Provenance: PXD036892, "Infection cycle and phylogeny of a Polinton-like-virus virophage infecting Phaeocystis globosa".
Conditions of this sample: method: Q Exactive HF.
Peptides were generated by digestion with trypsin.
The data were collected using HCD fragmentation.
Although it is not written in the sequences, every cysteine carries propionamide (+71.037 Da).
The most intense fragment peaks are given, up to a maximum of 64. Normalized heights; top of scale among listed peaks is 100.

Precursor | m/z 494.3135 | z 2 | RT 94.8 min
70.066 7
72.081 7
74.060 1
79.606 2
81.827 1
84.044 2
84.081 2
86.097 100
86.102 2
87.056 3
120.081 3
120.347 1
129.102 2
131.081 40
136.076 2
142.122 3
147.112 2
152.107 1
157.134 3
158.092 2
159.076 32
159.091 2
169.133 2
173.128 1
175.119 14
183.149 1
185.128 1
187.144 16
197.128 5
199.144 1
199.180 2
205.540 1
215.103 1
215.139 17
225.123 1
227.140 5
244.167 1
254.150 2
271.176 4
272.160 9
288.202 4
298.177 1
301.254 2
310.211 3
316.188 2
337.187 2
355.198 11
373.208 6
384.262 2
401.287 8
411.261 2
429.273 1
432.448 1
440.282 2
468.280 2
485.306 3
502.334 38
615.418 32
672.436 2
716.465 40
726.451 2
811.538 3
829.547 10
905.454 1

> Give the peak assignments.
175.119 -> y1, 288.202 -> y2, 401.287 -> y3, 502.334 -> y4, 615.418 -> y5, 716.465 -> y6, 829.547 -> y7, 159.076 -> b2, 272.160 -> b3, 373.208 -> b4, 158.092 -> y1-NH3, 271.176 -> y2-NH3, 384.262 -> y3-NH3, 811.538 -> y7-H2O, 254.150 -> b3-H2O, 355.198 -> b4-H2O, 468.280 -> b5-H2O, 131.081 -> a2, 244.167 -> a3, 485.306 -> precursor-H2O++, 157.134 -> internal AL-CO, 185.128 -> internal AL, 187.144 -> internal LT-CO, 197.128 -> internal LT-H2O, 215.139 -> internal LT, 298.177 -> internal TIT-H2O, 316.188 -> internal TIT, 429.273 -> internal LTIT, 74.060 -> imm T, 86.097 -> imm L/I

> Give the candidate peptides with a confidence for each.
1. SALTITLLR, 99%

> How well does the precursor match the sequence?
m/z calculated: 494.3135. Resulting error: 0.0 ppm.

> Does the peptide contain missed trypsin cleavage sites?
Missed cleavages: none.